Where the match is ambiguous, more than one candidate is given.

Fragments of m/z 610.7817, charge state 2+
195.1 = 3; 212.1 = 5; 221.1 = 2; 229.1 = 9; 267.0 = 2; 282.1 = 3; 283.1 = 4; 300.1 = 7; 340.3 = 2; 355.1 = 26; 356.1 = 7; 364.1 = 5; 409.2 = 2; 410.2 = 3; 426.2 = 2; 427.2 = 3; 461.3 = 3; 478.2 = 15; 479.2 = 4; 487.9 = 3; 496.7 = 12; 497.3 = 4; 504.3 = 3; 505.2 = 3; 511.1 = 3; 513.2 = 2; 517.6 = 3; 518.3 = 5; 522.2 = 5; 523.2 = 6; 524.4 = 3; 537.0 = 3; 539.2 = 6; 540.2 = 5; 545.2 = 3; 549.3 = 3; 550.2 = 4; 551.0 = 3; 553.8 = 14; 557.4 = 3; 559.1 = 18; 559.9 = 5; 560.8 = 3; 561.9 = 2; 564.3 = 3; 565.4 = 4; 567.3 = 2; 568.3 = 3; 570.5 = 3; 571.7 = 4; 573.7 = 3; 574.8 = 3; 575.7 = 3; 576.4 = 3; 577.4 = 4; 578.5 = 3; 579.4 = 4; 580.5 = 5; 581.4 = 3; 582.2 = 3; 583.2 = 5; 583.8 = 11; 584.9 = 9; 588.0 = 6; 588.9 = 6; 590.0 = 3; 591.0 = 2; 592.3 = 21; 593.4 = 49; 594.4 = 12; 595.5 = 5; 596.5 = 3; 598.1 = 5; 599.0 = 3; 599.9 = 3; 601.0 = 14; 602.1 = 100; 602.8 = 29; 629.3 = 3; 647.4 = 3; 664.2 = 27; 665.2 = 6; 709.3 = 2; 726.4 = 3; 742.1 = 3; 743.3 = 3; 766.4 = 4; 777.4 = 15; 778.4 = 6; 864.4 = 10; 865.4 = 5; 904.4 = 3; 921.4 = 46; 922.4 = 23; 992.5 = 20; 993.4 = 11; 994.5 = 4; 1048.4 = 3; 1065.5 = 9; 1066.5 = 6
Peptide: NNAGSLWNHAH, secure
Calculated monoisotopic mass: 1219.5483 Da; Cleavages seen: 9 of 10; Neutral mass: 1219.549 Da
Peak assignments: 364.1 y3, 478.2 y4, 664.2 y5, 777.4 y6, 864.4 y7, 921.4 y8, 992.5 y9, 496.7 y9++, 553.8 y10++, 229.1 b2, 300.1 b3, 743.3 b7, 1065.5 b10, 904.4 y8-NH3, 212.1 b2-NH3, 282.1 b3-H2O, 283.1 b3-NH3, 426.2 b5-H2O, 427.2 b5-NH3, 726.4 b7-NH3, 1048.4 b10-NH3, 602.1 p-H2O++, 479.2 y4 isotope, 665.2 y5 isotope, 778.4 y6 isotope, 865.4 y7 isotope, 922.4 y8 isotope, 993.4 y9 isotope, 1066.5 b10 isotope

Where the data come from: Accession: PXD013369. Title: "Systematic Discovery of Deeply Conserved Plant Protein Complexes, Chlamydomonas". The specimen is from Chlamydomonas reinhardtii. Sample details: run type: fraction series; material: whole cells; fraction: 50. Proteins were proteolysed with trypsin. Acquired with CID fragmentation. Fragments were measured at unit resolution, so match them within 0.5 m/z.